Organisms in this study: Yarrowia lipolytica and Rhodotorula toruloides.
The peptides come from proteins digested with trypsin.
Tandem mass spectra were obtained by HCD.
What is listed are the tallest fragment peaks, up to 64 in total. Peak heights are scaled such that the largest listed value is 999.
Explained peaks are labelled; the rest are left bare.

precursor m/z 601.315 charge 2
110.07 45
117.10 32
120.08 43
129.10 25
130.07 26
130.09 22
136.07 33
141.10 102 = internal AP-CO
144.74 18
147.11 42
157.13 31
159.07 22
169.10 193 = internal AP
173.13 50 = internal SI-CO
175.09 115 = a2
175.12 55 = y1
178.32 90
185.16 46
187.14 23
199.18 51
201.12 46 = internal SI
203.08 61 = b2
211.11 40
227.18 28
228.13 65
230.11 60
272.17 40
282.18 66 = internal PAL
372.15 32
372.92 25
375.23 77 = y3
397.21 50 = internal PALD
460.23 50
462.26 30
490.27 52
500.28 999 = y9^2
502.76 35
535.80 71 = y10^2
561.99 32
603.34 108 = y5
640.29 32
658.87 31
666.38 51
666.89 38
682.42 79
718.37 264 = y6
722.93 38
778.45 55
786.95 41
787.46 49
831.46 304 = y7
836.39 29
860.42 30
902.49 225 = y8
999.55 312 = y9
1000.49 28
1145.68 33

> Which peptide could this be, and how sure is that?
{"MAPALDIDSIR": 0.99}

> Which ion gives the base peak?
It is y9^2 at m/z 500.28: the last 9 residues (PALDIDSIR), charge 2+.

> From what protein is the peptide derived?
RHTO0S01e12134g1_1 (RHTO0S_01e12134g, A0A061AES2, Rhodotorula toruloides), residues 504 to 514; it is shared, with other genes numbering 2.